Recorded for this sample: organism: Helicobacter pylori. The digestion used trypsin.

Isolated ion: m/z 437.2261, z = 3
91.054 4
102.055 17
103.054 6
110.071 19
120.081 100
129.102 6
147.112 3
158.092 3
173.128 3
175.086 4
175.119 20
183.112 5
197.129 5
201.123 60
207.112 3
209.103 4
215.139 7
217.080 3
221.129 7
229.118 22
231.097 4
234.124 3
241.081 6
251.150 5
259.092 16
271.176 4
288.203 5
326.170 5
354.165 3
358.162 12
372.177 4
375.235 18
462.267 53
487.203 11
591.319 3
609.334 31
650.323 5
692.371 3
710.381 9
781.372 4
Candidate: DLEEITFSSLR
Confidence: 0.99
Competing matches: n/a
Chemical formula: C57H92N14O21
Calculated monoisotopic mass: 1308.6561 Da
Bond coverage: 9 of 10
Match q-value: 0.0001
Protein: Large ribosomal subunit protein uL15 (rplO, A0A0B2E160)
Species: Helicobacter pylori
Measured neutral mass: 1308.656 Da
Annotation: 175.119 y1; 288.203 y2; 375.235 y3; 462.267 y4; 609.334 y5; 710.381 y6; 229.118 b2; 358.162 b3; 487.203 b4; 158.092 y1-17; 271.176 y2-17; 591.319 y5-18; 692.371 y6-18; 201.123 a2; 197.129 internal-IT-18; 215.139 internal-IT; 231.097 internal-EE-28; 241.081 internal-EE-18; 259.092 internal-EE; 354.165 internal-LEE-18; 372.177 internal-LEE; 102.055 immonium E; 120.081 immonium F